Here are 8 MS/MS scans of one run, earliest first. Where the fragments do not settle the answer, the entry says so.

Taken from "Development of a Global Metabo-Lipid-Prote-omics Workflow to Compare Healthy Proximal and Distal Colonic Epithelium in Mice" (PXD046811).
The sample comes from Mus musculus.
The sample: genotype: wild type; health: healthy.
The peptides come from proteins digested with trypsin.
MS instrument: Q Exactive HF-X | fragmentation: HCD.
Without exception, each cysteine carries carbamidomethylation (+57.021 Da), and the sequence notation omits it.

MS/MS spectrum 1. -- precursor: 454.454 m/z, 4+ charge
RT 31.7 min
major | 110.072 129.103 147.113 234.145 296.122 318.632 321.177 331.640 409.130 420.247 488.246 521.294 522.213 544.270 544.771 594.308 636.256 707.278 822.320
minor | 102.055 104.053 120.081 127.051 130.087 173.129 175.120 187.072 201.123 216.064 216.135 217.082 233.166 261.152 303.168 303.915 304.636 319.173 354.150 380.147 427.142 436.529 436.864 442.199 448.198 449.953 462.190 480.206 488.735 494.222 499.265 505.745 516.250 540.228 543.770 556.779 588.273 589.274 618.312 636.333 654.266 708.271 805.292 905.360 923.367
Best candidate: HMSSMEHSEEGLRER (about even, 60%)
Interpreted peaks: 175.12 = y1; 488.25 = y8 2+; 556.78 = y9 2+; 449.95 = precursor-H2O 4+; 102.06 = E immonium; 104.05 = M immonium; 110.07 = H immonium
Probably mixed in: ECHLNADTVSSK (3+), giving 147.11 = y1; 234.15 = y2; 321.18 = y3; 420.25 = y4; 427.14 = b3; 521.29 = y5; 654.27 = b5

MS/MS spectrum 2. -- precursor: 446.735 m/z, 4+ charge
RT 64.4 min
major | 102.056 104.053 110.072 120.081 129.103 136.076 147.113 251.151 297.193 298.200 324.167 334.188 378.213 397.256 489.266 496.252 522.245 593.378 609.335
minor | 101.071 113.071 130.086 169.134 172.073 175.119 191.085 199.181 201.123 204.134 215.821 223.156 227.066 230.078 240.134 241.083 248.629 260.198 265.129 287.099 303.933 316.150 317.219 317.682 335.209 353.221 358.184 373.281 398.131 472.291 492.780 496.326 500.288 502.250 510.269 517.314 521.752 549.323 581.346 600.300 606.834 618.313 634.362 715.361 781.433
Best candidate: QKLFQEDNGMPVHLK (almost certain, 99%)
Interpreted peaks: 147.11 = y1; 260.20 = y2; 397.26 = y3; 496.33 = y4; 593.38 = y5; 297.19 = y5 2+; 517.31 = b4; 502.25 = b8 2+; 129.10 = y1-H2O; 130.09 = y1-NH3; 240.13 = b2-NH3; 353.22 = b3-NH3; 500.29 = b4-NH3; 521.75 = b9-H2O 2+; 522.25 = b9-NH3 2+; 101.07 = a1; 172.07 = internal NG; 223.16 = internal HL-CO; 230.08 = internal DN; 251.15 = internal HL; 287.10 = internal DNG; 334.19 = internal PVH; 102.06 = E immonium; 104.05 = M immonium; 110.07 = H immonium; 120.08 = F immonium

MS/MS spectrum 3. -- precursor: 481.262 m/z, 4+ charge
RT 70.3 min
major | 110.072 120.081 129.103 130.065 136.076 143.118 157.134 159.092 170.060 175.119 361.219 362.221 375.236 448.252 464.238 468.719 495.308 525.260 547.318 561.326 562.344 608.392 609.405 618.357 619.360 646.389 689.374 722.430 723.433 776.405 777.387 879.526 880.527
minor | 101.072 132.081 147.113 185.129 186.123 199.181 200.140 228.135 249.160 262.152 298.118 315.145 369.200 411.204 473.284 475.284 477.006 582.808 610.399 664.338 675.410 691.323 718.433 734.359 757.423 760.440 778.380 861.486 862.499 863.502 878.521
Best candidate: LKNLGAYIIDSDHLGHR (highly likely, 90%)
Interpreted peaks: 175.12 = y1; 369.20 = y3; 411.20 = y7 2+; 468.72 = y8 2+; 525.26 = y9 2+; 760.44 = b7; 477.01 = precursor-NH3 4+; 110.07 = H immonium; 136.08 = Y immonium

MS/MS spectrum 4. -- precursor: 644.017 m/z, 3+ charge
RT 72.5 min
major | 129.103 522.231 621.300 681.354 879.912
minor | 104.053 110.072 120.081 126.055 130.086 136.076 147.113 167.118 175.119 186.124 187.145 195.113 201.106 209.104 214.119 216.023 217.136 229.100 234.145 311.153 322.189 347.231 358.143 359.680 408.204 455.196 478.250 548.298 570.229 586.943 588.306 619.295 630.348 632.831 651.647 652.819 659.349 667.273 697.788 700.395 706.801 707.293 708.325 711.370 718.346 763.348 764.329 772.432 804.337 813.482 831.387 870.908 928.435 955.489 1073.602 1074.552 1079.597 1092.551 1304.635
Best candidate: KMLPVPPPEVHASMQLR (about even, 60%)
Interpreted peaks: 175.12 = y1; 632.83 = y11 2+; 681.35 = y12 2+; 104.05 = M immonium; 110.07 = H immonium

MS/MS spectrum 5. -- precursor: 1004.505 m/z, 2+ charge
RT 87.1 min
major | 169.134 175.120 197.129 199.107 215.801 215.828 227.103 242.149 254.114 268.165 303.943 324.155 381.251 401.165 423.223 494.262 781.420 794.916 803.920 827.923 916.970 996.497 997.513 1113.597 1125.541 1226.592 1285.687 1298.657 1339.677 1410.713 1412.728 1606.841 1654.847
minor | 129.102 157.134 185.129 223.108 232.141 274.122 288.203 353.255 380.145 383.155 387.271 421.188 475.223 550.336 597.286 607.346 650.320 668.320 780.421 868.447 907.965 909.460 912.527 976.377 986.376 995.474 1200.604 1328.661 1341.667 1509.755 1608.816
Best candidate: CLFASGSPFEPVKLQDGR (highly likely, 85%)
Interpreted peaks: 175.12 = y1; 232.14 = y2; 475.22 = y4; 912.53 = y8; 1285.69 = y11; 274.12 = b2; 421.19 = b3; 1412.73 = y13-NH3

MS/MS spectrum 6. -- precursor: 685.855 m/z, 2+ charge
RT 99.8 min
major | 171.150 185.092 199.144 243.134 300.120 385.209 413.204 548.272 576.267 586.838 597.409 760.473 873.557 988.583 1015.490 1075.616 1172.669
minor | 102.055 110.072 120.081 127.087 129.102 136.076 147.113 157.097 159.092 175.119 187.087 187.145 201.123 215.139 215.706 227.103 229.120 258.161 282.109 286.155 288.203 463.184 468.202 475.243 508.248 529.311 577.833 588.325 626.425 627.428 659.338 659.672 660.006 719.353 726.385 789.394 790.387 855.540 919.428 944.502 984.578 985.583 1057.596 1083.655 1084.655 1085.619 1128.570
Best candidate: IEIPEYFNFAK (highly likely, 90%)
Interpreted peaks: 147.11 = y1; 789.39 = y6; 1015.49 = y8; 508.25 = y8 2+; 1128.57 = y9; 243.13 = b2; 129.10 = y1-H2O; 201.12 = y2-NH3; 215.14 = a2; 102.06 = E immonium; 120.08 = F immonium; 136.08 = Y immonium
Probably mixed in: VVPSDLYPLVLR (2+), giving 175.12 = y1; 199.14 = b2; 288.20 = y2; 597.41 = y5; 760.47 = y6; 873.56 = y7; 988.58 = y8; 1075.62 = y9; 1172.67 = y10

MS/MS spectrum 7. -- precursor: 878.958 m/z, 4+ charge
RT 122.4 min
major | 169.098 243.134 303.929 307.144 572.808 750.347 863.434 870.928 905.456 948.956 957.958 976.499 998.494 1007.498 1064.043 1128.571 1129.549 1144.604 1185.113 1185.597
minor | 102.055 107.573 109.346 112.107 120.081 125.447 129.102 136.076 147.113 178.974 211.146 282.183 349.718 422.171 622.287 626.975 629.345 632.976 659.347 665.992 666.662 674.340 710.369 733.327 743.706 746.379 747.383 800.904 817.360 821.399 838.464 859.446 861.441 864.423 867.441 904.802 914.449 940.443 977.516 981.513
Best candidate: SGRVPLTSSPMPHYMVSSVLELPALLQSIDCK (almost certain, 99%)
Interpreted peaks: 147.11 = y1; 307.14 = y2; 422.17 = y3; 622.29 = y5; 750.35 = y6; 863.43 = y7; 1144.60 = y10; 572.81 = y10 2+; 629.35 = y11 2+; 674.34 = b13 2+; 821.40 = b15 2+; 870.93 = b16 2+; 914.45 = b17 2+; 957.96 = b18 2+; 1007.50 = b19 2+; 1064.04 = b20 2+; 1128.57 = b21 2+; 1185.11 = b22 2+; 129.10 = y1-H2O; 733.33 = y6-NH3; 948.96 = b18-H2O 2+; 998.49 = b19-H2O 2+; 169.10 = internal PA; 211.15 = internal PL; 243.13 = internal LE; 282.18 = internal LPA; 102.06 = E immonium; 136.08 = Y immonium

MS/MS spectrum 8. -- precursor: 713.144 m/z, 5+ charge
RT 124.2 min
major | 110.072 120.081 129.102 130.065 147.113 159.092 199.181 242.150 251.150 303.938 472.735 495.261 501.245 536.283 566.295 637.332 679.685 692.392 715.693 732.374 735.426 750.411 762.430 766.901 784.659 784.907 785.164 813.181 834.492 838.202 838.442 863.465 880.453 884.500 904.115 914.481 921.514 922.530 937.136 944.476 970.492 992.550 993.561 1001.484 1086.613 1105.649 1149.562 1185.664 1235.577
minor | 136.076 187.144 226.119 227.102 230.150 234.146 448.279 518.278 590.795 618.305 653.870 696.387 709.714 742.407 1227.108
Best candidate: IHPEPGTWEEFLEKFMAGQVSFGPWYDHVK (about even, 60%)
Interpreted peaks: 147.11 = y1; 944.48 = y7; 472.74 = y7 2+; 1001.48 = y8; 501.25 = y8 2+; 1235.58 = y10; 618.31 = y10 2+; 251.15 = b2; 732.37 = b7; 129.10 = y1-H2O; 110.07 = H immonium; 120.08 = F immonium; 136.08 = Y immonium; 159.09 = W immonium